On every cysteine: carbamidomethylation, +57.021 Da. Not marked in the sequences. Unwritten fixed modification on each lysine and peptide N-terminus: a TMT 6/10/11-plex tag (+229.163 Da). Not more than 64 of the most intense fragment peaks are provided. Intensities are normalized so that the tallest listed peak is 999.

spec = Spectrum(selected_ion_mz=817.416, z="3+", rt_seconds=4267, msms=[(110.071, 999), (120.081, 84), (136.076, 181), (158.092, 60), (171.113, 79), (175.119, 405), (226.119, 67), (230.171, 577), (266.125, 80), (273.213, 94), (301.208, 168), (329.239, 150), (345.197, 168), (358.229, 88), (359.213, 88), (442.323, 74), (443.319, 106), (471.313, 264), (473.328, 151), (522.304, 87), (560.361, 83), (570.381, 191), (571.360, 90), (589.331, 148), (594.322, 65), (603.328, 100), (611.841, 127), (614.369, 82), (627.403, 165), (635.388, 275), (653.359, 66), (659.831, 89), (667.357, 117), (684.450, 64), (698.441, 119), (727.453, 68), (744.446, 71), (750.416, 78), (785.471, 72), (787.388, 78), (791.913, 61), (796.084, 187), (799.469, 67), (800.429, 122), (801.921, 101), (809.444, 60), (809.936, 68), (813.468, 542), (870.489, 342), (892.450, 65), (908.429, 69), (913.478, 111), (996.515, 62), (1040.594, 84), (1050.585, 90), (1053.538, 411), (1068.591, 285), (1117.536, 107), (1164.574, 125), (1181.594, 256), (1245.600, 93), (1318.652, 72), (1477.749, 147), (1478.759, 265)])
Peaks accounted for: H immonium (110.071); Y immonium (136.076); y1-17 (158.092); int. GI (171.113); y1 (175.119); whole tag (230.171); int. HQ (266.125); a1 (273.213); b1 (301.208); b2 (358.229); a3 (443.319); b3 (471.313); y4 (522.304); b4 (570.381); b11-18(2+) (594.322); b11(2+) (603.328); b5 (627.403); y5 (635.388); b12(2+) (667.357); b6 (698.441); y6 (750.416); a7 (785.471); p-64(3+) (796.084); b7 (813.468); b8 (870.489); b16(2+) (908.429); y7 (913.478); y8-64 (996.515); a10 (1040.594); b10-18 (1050.585); y9-64 (1053.538); b10 (1068.591); y9 (1117.536); y10-64 (1181.594); y10 (1245.600); y11-64 (1318.652)
Interpretation: AGIVGADGPTHQGM[Oxidation]YDIAYLR 99%
Modifications: oxidation on M14
Formula: C105[13C]4H169N28[15N]O33S
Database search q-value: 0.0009
Measured neutral mass: 2449.226 Da
Order not fixed by the main ion series: P9-T10, G13-M14, A18-L20

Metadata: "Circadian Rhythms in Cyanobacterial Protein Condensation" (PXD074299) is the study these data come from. Taxonomy: Synechococcus elongatus PCC 7942 = FACHB-805. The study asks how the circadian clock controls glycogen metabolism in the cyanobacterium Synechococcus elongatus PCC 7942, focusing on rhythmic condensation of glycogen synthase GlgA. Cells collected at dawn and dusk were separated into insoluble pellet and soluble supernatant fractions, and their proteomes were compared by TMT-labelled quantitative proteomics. Experimental condition: strain: PCC 7942; time: dawn; extract: soluble supernatant fraction. Digested with trypsin. The peptide ions were fragmented by HCD; the mass spectrometer was Orbitrap Fusion Lumos.